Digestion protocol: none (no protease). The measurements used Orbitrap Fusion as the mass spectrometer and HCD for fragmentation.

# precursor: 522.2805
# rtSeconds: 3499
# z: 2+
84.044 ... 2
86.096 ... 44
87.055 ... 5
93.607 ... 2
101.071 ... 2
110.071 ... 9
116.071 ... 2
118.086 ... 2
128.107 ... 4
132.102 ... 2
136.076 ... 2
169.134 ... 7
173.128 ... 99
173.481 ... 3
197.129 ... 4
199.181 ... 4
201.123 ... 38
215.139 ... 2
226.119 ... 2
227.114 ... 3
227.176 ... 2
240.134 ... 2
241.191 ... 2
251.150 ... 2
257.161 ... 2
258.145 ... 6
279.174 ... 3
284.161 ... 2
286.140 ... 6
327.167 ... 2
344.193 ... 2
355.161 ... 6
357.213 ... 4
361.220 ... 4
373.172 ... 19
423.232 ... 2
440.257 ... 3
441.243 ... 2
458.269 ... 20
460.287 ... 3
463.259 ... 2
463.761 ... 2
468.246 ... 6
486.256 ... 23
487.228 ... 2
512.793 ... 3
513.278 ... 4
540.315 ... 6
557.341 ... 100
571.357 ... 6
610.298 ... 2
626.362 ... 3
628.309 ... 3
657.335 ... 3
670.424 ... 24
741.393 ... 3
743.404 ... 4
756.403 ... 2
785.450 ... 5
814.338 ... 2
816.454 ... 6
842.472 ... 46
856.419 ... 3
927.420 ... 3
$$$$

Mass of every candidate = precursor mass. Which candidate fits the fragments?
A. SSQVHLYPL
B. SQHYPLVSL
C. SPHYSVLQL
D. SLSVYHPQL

The answer is SLSVYHPQL, option D.

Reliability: highly likely, 90%
Fragment assignments: 132.102 = y1; 357.213 = y3; 657.335 = y5; 756.403 = y6; 201.123 = b2; 173.128 = a2; 513.278 = p-H2O^2; 487.228 = internal SVYH; 84.044 = Q-NH3 immonium; 86.096 = L/I immonium; 101.071 = Q immonium; 110.071 = H immonium; 136.076 = Y immonium